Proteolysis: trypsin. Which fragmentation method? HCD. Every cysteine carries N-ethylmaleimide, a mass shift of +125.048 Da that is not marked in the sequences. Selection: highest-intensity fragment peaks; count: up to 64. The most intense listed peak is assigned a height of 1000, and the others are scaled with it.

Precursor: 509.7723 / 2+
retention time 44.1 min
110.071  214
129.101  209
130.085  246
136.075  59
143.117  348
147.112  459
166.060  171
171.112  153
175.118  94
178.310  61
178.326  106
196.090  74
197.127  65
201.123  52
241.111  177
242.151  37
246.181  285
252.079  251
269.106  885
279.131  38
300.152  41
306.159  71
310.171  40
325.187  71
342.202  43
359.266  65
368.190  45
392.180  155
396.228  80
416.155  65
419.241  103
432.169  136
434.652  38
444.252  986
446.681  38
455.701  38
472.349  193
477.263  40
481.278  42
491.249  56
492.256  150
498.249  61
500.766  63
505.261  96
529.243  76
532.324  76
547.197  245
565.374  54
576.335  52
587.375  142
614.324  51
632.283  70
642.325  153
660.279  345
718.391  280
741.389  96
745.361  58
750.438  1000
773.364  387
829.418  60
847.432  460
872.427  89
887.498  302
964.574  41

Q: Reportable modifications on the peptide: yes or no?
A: No, there is none to report.

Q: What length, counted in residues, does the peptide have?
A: It contains 8 residues.

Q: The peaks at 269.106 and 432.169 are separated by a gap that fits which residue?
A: Gap: 163.063 | Match: tyrosine (Y) | Residue mass: 163.063

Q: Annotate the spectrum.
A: H immonium at 110.071 | y1-H2O at 129.101 | y1-NH3 at 130.085 | Y immonium at 136.075 | y1 at 147.112 | a2 at 241.111 | y2 at 246.181 | b2 at 269.106 | int DIL at 342.202 | y3 at 359.266 | int YDI at 392.180 | int HYD at 416.155 | b3 at 432.169 | y7++ at 444.252 | y4 at 472.349 | precursor-H2O++ at 500.766 | int YDIL at 505.261 | int HYDI at 529.243 | b4 at 547.197 | y5 at 587.375 | a5 at 632.283 | b5 at 660.279 | y6 at 750.438 | b6 at 773.364 | b7 at 872.427 | y7 at 887.498

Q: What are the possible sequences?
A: MHYDILVK (99%)

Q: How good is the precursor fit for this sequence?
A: Expected m/z 509.7731; deviation -1.7 ppm.

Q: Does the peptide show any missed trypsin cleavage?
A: Count: 0.

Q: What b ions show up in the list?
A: b2, b3, b4, b5, b6 and b7.